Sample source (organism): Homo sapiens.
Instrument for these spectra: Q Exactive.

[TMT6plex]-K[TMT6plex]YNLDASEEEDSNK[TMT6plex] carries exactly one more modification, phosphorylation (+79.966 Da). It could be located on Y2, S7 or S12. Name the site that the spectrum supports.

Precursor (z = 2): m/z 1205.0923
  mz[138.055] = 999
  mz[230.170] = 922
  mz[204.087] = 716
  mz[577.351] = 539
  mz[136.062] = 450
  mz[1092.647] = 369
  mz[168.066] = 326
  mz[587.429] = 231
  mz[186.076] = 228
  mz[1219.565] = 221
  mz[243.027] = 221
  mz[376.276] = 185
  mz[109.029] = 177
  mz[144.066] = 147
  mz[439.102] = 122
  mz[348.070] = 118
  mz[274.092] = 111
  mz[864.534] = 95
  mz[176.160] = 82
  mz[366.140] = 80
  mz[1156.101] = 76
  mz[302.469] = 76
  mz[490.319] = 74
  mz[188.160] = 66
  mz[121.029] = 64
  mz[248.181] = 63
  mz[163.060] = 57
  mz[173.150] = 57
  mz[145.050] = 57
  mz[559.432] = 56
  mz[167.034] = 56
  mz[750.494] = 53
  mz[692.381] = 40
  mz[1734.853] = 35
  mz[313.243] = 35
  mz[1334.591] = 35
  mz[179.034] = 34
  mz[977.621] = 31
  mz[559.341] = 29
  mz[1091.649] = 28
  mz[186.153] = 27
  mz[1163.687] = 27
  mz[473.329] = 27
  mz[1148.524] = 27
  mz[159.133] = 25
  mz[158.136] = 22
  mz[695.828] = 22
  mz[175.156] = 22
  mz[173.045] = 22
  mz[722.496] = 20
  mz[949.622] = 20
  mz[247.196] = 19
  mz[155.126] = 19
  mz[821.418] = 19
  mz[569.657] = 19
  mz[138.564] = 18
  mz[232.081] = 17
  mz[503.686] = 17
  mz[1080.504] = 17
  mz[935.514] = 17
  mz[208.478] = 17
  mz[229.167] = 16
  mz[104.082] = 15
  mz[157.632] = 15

When tested against b2 at 750.494, b3 at 864.534 and b5 at 1092.647, the placement at S7 holds and the placement at Y2 does not. Compatible with y3 at 577.351, y4 at 692.381 and y5 at 821.418: S7. Not compatible: S12. The site is S7, that is, [TMT6plex]-K[TMT6plex]YNLDAS[Phospho]EEEDSNK[TMT6plex].

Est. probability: 99%
Matched peaks: 376.276 = y1; 490.319 = y2; 577.351 = y3; 692.381 = y4; 821.418 = y5; 587.429 = b1; 750.494 = b2; 864.534 = b3; 977.621 = b4; 1092.647 = b5; 1163.687 = b6; 559.341 = y3-H2O; 1148.524 = y8-H3PO4; 1219.565 = y9-H3PO4; 1334.591 = y10-H3PO4; 1734.853 = b11-H3PO4; 559.432 = a1; 722.496 = a2; 949.622 = a4; 1156.101 = precursor-H3PO4++; 230.170 = intact tag